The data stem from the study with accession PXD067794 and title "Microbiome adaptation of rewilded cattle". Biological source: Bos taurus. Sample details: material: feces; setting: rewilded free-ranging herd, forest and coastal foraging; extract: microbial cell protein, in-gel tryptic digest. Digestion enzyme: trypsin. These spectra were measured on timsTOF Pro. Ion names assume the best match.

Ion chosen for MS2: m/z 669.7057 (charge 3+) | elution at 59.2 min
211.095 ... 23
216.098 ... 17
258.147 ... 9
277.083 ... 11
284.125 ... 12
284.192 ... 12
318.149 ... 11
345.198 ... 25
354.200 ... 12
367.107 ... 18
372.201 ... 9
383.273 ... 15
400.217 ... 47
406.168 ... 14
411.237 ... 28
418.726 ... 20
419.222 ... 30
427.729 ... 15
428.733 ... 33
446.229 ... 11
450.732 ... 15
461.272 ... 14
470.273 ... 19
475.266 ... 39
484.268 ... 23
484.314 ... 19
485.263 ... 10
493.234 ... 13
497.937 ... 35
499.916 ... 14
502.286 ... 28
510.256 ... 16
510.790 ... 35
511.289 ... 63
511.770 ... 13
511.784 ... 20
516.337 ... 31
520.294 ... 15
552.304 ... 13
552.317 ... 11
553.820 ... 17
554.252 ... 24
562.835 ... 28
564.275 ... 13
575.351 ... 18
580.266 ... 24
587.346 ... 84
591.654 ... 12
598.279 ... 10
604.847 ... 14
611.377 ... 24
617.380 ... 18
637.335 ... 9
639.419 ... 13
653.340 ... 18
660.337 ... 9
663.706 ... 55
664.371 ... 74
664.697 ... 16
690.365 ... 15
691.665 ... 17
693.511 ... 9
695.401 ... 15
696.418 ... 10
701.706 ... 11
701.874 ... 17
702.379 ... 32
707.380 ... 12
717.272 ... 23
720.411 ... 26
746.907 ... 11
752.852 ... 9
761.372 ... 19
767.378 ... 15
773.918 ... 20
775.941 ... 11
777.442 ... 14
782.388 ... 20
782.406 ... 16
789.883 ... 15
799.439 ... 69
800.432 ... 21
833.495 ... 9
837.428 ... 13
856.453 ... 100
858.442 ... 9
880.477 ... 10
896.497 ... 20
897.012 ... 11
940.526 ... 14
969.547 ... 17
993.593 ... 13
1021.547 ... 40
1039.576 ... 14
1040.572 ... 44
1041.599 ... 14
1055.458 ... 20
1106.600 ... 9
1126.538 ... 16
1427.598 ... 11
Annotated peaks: 587.346 = y6+ | 702.379 = y7+ | 799.439 = y8+ | 400.217 = y8++ | 856.453 = y9+ | 428.733 = y9++ | 969.547 = y10+ | 485.263 = y10++ | 1040.572 = y11+ | 775.941 = y15++ | 896.497 = y18++ | 216.098 = b2+ | 707.380 = b7+ | 354.200 = b7++ | 427.729 = b8++ | 484.268 = b9++ | 604.847 = b12++ | 782.406 = y8-NH3+ | 511.784 = y11-H2O++ | 552.317 = b6-H2O+ | 690.365 = b7-NH3+ | 837.428 = b8-NH3+ | 418.726 = b8-H2O++ | 419.222 = b8-NH3++ | 475.266 = b9-H2O++ | 1021.547 = b10-NH3+ | 510.790 = b10-H2O++ | 701.874 = b14-H2O++ | 663.706 = parent-H2O+++ | 284.125 = internal-PDA
Peptide matches:
#1 QSGAIIHFIALGPDAAQAVK - very strong, 99%
Elemental formula: C91H147N25O26
Precursor error: +0.2 ppm
Intensity explained: 42%
Source protein: Calcium-activated chloride channel regulator 1 (CLCA4, Q3SYU0)
Position in protein: 429-448
Taxon: Bos taurus
Stretches of unproven order: Q1-S2, G3-I5, I6-H7, A15-K20